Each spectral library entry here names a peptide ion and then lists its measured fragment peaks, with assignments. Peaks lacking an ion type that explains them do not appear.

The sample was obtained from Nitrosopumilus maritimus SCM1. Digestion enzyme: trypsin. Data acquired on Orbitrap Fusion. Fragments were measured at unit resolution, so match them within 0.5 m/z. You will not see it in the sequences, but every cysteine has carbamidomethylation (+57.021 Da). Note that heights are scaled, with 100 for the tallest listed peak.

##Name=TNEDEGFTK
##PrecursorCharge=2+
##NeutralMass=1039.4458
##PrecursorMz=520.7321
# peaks
m/z=120.1, I=58 Imm-F
m/z=129.1, I=100 y1-H2O
m/z=147.1, I=40 y1
m/z=199.1, I=20 b2-NH3
m/z=216.1, I=53 b2
m/z=248.2, I=47 y2
m/z=452.2, I=61 y4
m/z=453.3, I=26 y4 M+1
m/z=563.4, I=20 y5-H2O
m/z=581.4, I=49 y5
m/z=582.4, I=21 y5 M+1
m/z=696.4, I=51 y6
m/z=697.3, I=23 y6 M+1
m/z=807.4, I=24 y7-H2O
m/z=825.4, I=98 y7
m/z=826.4, I=45 y7 M+1
m/z=894.4, I=27 b8
m/z=922.4, I=21 y8-NH3
m/z=939.4, I=25 y8
Confidence: secure, 99%

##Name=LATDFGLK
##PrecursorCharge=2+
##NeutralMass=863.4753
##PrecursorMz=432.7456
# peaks
m/z=120.1, I=17 Imm-F
m/z=129.1, I=16 y1-H2O
m/z=147.1, I=25 y1
m/z=157.1, I=84 a2
m/z=185.1, I=39 b2
m/z=242.2, I=6 y2-H2O
m/z=260.2, I=19 y2
m/z=317.3, I=30 y3
m/z=423.8, I=5 precursor-H2O^2
m/z=464.3, I=75 y4
m/z=465.3, I=18 y4 M+1
m/z=579.4, I=24 y5
m/z=580.3, I=5 y5 M+1
m/z=587.3, I=9 b6-H2O
m/z=680.4, I=100 y6
m/z=681.4, I=39 y6 M+1
m/z=690.4, I=6 a7
m/z=751.5, I=97 y7
m/z=752.5, I=42 y7 M+1
Confidence: secure, 99%

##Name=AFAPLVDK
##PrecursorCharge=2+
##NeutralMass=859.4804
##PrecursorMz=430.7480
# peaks
m/z=120.2, I=95 Imm-F
m/z=129.1, I=11 y1-H2O
m/z=147.1, I=12 y1
m/z=191.2, I=100 a2
m/z=219.2, I=55 b2
m/z=245.2, I=5 y2-NH3
m/z=262.2, I=16 y2 or a3
m/z=286.2, I=16 y5^2
m/z=361.2, I=22 y3
m/z=474.3, I=10 y4
m/z=571.4, I=50 y5
m/z=572.4, I=16 y5 M+1
m/z=642.5, I=48 y6
m/z=714.5, I=12 b7
Confidence: secure, 99%

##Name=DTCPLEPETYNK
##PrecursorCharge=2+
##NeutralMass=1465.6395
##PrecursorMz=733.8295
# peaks
m/z=189.1, I=6 a2
m/z=199.1, I=11 b2-H2O
m/z=217.1, I=5 b2
m/z=261.1, I=7 y2
m/z=359.1, I=37 b3-H2O
m/z=377.1, I=12 b3
m/z=424.3, I=5 y3
m/z=474.3, I=3 b4
m/z=525.3, I=9 y4
m/z=545.8, I=13 y9^2
m/z=616.9, I=4 y10-H2O^2
m/z=625.8, I=14 y10^2
m/z=716.4, I=5 b6
m/z=751.4, I=90 y6
m/z=752.4, I=23 y6 M+1
m/z=862.4, I=8 y7-H2O
m/z=880.4, I=21 y7
m/z=881.5, I=6 y7 M+1
m/z=993.6, I=12 y8
m/z=1072.6, I=5 y9-H2O
m/z=1073.6, I=5 y9-NH3
m/z=1090.6, I=100 y9
m/z=1091.6, I=53 y9 M+1
m/z=1250.6, I=5 y10
Confidence: secure, 99%